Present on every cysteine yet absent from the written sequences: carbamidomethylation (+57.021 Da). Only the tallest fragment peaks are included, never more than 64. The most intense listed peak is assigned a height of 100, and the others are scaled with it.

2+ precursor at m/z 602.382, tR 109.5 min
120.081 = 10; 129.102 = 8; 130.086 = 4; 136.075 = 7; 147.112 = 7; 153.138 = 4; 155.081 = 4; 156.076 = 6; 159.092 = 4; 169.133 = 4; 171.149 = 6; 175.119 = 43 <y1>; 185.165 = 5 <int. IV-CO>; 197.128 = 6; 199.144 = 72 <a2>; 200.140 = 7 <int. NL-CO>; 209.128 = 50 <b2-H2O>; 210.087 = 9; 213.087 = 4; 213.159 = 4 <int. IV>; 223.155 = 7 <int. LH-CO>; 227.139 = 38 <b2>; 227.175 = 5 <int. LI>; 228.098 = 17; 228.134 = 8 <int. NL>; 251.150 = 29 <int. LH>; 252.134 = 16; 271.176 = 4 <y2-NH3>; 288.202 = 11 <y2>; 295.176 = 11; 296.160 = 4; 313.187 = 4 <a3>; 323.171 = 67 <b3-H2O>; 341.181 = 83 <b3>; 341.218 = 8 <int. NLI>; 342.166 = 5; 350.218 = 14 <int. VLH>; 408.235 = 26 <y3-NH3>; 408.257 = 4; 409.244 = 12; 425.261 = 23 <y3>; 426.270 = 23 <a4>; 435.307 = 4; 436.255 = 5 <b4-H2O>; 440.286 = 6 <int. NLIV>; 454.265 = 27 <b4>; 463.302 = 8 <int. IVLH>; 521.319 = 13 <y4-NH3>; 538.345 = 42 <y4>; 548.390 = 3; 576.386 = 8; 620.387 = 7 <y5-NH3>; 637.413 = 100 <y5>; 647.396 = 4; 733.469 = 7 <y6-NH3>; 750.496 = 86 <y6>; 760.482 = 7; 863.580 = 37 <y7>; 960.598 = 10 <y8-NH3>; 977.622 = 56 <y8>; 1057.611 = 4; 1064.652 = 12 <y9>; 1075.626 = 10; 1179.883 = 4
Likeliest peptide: (+26.02)-ISNLIVLHLR
ID confidence: 90%
Modifications: an acetaldehyde adduct on the N-terminus
Intensity explained: 83%
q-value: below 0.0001
Protein: DNA replication licensing factor MCM6 (MCM6, Q14566)
Residues the ladder does not order: none

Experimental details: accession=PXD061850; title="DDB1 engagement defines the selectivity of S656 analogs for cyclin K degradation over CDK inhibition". This one is from Homo sapiens. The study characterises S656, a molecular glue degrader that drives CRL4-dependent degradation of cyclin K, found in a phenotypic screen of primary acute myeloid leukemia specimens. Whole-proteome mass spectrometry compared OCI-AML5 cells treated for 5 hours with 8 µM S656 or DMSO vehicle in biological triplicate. Conditions of this sample: strain: OCI-AML5; material: cells. Digestion enzyme: trypsin. MS/MS on Q Exactive HF, fragmentation by HCD.